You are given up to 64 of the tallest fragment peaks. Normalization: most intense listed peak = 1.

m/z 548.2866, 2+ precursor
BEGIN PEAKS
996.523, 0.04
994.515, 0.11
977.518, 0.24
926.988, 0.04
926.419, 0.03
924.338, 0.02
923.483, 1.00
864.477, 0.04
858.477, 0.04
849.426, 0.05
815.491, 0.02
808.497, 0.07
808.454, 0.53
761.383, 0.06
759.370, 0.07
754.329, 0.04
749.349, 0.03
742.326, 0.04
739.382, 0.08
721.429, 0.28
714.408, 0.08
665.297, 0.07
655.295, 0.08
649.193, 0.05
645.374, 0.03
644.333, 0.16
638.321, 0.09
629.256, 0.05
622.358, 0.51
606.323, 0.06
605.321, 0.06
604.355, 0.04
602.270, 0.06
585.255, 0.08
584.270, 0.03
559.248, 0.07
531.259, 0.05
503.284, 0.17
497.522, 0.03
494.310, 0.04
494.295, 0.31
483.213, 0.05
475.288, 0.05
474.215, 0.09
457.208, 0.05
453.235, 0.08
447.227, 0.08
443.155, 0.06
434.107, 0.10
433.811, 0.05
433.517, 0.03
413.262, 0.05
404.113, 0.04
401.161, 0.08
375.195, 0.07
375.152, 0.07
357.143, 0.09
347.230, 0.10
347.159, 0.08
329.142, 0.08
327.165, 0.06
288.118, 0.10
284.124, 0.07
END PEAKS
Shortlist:
1. TADSVQFSIK | confident, 99%
Molecular formula: C48H78N12O17; Monoisotopic mass: 1094.5608 Da; Error: -2.0 ppm; Matched intensity: 56%; Bonds covered: 7 of 9; Source protein: Aminopeptidase (SAMN05444388_11423, A0A1M5UJM0); Residues: 493-502; Protein's organism: Flavobacterium johnsoniae; Neutral mass: 1094.559 Da
Annotation: 923.48 is y8, 808.45 is y7, 622.36 is y5, 494.30 is y4, 721.43 is y6, 994.52 is y9, 347.23 is y3, 288.12 is b3, 357.14 is b4-H2O, 474.22 is b5, 453.24 is y8-H2O^2, 585.26 is b6-NH3, 347.16 is a4, 375.15 is b4, 602.27 is b6, 605.32 is y5-NH3, 604.36 is y5-H2O, 584.27 is b6-H2O, 749.35 is b7

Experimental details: Material from Flavobacterium johnsoniae was analysed. Conditions of this sample: medium: CYE medium. Digestion protease: trypsin. Mass spectrometer used: timsTOF Pro.